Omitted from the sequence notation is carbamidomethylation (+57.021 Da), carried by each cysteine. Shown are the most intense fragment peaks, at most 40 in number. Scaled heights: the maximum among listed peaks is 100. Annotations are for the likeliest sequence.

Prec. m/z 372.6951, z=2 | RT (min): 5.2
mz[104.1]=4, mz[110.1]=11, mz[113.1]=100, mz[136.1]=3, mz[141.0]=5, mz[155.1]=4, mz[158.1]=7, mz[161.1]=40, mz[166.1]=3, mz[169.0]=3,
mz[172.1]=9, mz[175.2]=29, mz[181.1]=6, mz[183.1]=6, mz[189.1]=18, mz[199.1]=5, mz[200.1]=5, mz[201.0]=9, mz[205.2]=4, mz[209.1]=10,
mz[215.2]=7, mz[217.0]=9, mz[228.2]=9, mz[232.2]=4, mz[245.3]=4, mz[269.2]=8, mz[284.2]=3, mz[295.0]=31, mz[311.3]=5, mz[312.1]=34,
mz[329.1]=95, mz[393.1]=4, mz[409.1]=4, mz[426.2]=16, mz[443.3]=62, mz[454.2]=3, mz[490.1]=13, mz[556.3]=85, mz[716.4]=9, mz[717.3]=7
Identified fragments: 175.2 y1 +R, 232.2 y2 +G, 329.1 y3 +P, 443.3 y4 +N, 556.3 y5 +L, 189.1 b2 +GM, 158.1 y1-NH3, 215.2 y2-NH3, 311.3 y3-H2O, 426.2 y4-NH3, 284.2 b3-H2O, 161.1 a2, 104.1 immonium M
Leading candidate: GMLNPGR, 0.50; else GMINPGR, 0.50
Mass alone cannot separate the I and L versions.

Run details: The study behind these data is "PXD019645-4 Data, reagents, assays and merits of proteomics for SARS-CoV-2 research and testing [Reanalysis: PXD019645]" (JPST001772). Digestion protease: trypsin. Instrument of acquisition: Orbitrap Fusion Lumos. Fragment m/z values are accurate only to about 0.5.